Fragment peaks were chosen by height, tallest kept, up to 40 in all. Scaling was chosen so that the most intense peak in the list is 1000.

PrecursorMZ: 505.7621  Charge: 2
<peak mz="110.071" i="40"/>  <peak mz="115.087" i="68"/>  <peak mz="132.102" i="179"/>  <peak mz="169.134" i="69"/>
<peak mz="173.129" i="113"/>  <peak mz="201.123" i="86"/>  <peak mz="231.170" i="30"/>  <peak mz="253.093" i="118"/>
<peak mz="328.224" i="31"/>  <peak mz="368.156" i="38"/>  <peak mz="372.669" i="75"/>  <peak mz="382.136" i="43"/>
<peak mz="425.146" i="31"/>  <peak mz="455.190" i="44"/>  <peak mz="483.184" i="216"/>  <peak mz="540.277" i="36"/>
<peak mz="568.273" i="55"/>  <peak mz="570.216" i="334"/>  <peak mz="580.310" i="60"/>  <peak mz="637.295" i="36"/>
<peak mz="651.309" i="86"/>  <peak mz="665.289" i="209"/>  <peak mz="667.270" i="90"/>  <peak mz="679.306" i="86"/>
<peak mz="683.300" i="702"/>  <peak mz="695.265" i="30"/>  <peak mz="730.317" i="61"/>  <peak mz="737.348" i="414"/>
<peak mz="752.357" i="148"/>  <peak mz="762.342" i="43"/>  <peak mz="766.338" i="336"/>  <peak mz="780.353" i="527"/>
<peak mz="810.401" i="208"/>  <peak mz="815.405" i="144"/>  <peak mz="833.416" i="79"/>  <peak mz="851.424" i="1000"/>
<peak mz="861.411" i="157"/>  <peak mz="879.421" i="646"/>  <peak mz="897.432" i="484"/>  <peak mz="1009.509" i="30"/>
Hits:
#1 ISTEHDPVL 0.98
Modified residues: none; Monoisotopic mass: 1009.5080 Da; Error: +1.6 ppm; Intensity explained: 73%; Cleavages seen: 7 of 8; Organism: Homo sapiens; Order taken from the database: T3-E4
Fragment assignments:
m/z 132.10: y1
m/z 231.17: y2
m/z 328.22: y3
m/z 580.31: y5
m/z 810.40: y7
m/z 897.43: y8
m/z 201.12: b2
m/z 568.27: b5
m/z 683.30: b6
m/z 780.35: b7
m/z 879.42: b8
m/z 665.29: b6-H2O
m/z 762.34: b7-H2O
m/z 861.41: b8-H2O
m/z 173.13: a2
m/z 540.28: a5
m/z 752.36: a7
m/z 851.42: a8
m/z 253.09: int. HD
m/z 368.16: int. TEH
m/z 382.14: int. EHD
m/z 455.19: int. STEH
m/z 483.18: int. TEHD
m/z 110.07: imm(H)

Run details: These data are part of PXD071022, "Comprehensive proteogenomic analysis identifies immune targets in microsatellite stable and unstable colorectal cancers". Organism: Homo sapiens. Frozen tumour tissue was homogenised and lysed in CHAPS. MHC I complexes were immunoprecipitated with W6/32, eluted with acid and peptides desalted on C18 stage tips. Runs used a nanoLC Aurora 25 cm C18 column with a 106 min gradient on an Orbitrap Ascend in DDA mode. Recorded for this sample: material: primary tumor tissue (rectum); clinical group: rectum adenocarcinoma; extract: HLA class I peptides (W6/32 immunoprecipitation). Undigested sample; no protease applied. Acquisition instrument: Orbitrap Ascend.